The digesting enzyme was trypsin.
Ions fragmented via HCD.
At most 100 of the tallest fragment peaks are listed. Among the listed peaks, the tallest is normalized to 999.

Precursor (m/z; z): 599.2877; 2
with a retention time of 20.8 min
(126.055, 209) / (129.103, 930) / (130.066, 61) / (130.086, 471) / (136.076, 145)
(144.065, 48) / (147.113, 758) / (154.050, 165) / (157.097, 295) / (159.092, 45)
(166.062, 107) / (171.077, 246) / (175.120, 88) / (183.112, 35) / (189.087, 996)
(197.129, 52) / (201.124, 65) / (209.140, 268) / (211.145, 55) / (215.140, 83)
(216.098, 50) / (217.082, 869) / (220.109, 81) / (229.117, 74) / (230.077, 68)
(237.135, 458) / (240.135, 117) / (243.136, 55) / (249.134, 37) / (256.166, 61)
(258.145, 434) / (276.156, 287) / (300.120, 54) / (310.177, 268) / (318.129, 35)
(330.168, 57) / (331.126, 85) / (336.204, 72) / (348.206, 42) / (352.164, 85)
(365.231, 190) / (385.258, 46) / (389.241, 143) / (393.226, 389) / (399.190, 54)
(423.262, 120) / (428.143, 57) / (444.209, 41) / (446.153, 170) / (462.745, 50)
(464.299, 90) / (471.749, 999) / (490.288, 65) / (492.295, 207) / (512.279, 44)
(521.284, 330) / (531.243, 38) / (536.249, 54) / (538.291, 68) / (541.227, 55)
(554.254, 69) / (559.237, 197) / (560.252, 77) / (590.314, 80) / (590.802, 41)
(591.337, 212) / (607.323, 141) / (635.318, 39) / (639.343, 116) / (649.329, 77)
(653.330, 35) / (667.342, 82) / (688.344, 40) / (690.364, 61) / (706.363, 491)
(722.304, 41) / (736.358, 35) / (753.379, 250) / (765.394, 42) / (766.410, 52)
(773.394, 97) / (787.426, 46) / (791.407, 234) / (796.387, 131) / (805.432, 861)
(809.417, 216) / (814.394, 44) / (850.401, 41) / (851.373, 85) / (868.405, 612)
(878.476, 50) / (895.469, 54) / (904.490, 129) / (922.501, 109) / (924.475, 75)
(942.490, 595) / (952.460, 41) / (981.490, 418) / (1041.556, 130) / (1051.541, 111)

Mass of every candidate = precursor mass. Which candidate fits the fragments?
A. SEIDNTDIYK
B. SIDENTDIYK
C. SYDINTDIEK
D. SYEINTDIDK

Candidate A.

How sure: 0.99
Annotated peaks: 189.09 a2; 129.10 y1-H2O; 217.08 b2; 147.11 y1; 868.41 y7; 130.09 y1-NH3; 981.49 y8; 310.18 y2; 753.38 y6; 559.24 b5; 446.15 int(DNTD); 136.08 immonium Y; 423.26 y3; 639.34 y5; 851.37 y7-NH3; 331.13 int(DNT); 538.29 y4; 330.17 b3; 541.23 b5-H2O; 444.21 int(IDNT); 850.40 y7-H2O; 531.24 a5; 736.36 y6-NH3
Probably co-isolated: GVVHVDTTLEK/2 at m/z 599.33, with 157.10 b2; 256.17 b3; 276.16 y2; 389.24 y3; 393.23 b4; 490.29 y4; 492.30 b5; 591.34 y5; 607.32 b6; 706.36 y6; 805.43 y7; 809.42 b8; 922.50 b9; 942.49 y8; 1041.56 y9; 1051.54 b10